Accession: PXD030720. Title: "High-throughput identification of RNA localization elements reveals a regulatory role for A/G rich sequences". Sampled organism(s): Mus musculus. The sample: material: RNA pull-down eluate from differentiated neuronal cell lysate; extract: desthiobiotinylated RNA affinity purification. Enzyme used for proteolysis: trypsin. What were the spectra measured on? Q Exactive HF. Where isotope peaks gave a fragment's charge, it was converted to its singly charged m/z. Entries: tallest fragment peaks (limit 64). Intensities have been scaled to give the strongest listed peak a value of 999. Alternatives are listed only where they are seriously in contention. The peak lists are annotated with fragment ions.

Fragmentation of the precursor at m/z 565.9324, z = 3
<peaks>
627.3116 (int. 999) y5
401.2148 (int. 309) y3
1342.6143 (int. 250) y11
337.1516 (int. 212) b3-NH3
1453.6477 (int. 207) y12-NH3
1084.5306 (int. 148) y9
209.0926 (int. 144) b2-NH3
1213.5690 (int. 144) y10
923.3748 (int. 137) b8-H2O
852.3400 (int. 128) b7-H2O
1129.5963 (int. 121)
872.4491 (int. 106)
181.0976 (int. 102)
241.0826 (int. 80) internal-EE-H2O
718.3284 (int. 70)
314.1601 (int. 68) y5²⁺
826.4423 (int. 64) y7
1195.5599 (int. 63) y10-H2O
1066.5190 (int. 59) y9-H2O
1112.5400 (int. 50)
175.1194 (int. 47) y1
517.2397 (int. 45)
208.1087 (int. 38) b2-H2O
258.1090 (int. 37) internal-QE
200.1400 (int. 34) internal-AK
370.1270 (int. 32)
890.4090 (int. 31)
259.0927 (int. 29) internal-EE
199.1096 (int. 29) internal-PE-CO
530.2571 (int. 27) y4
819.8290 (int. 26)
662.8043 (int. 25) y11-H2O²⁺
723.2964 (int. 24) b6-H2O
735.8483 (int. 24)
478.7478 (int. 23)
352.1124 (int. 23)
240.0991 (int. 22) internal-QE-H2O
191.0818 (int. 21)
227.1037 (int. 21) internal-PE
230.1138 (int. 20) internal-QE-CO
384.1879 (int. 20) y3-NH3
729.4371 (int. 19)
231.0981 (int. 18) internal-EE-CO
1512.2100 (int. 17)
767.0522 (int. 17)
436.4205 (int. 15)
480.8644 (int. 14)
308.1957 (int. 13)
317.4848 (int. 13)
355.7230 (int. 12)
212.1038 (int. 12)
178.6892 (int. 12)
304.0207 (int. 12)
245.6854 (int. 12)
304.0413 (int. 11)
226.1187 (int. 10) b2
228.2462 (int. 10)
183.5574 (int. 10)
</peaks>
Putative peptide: QPQEEEEAKPEPER 99%
Mods: none | Chemical formula: C70H110N20O29 | Precursor error: +0.4 ppm | Cleavages seen: 9 of 13 | Neutral mass: 1694.775 Da | Order not shown by the fragments: Q1-P2, A8-K9, P12-E13